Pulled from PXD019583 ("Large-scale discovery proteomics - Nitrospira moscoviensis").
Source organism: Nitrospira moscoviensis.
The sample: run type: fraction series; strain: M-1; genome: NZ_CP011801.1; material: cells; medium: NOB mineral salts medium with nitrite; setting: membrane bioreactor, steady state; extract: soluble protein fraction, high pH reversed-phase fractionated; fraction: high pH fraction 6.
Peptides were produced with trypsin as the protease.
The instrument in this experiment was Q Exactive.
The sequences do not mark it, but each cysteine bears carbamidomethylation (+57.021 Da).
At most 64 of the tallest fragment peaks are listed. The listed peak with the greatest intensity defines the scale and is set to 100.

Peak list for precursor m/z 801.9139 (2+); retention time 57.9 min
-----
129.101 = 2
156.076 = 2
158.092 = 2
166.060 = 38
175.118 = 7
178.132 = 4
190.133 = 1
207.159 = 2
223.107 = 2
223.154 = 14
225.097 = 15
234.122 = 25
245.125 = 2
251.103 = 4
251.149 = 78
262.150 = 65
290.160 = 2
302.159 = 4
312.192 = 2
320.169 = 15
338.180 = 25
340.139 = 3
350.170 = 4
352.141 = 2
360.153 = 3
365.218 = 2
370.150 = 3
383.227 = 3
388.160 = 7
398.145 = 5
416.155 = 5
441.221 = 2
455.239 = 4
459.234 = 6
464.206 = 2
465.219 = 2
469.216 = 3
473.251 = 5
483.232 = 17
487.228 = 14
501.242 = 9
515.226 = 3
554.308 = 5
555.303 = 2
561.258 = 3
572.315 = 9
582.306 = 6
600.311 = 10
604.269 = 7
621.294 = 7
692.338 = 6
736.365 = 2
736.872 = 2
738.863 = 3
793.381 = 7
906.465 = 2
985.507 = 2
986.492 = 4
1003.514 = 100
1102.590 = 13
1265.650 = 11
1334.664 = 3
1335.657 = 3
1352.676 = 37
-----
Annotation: 158.092 [y1-NH3] | 175.118 [y1] | 223.107 [int SY-CO] | 223.154 [a2] | 225.097 [int HS] | 245.125 [y2-NH3] | 251.103 [int SY] | 251.149 [b2] | 262.150 [y2] | 312.192 [int PIT] | 320.169 [b3-H2O] | 338.180 [b3] | 350.170 [int SYV] | 360.153 [y3-NH3] | 370.150 [int HSY-H2O] | 383.227 [int PITA] | 388.160 [int HSY] | 473.251 [a4] | 483.232 [b4-H2O] | 487.228 [int HSYV] | 501.242 [b4] | 572.315 [a5] | 582.306 [b5-H2O] | 600.311 [b5] | 604.269 [y5-NH3] | 621.294 [y5] | 692.338 [y6] | 736.365 [y13-H2O^2] | 736.872 [y13-H2O^2 M+1] | 793.381 [y7] | 906.465 [y8] | 985.507 [y9-H2O] | 986.492 [y9-NH3] | 1003.514 [y9] | 1102.590 [y10] | 1265.650 [y11] | 1334.664 [y12-H2O] | 1335.657 [y12-NH3] | 1352.676 [y12]
Rank 1: IHSYVPITAPFDSR
Conf.: firm, 99%
Precursor error: -4.3 ppm
Explained intensity: 80%
Protein match: Putative Heavy metal efflux system, membrane fusion protein (NITMOv2_2615, A0A0K2GDK0)
Residues: 241-254
Observed mass: 1601.813 Da
Order taken from the database: I1-H2, P10-D12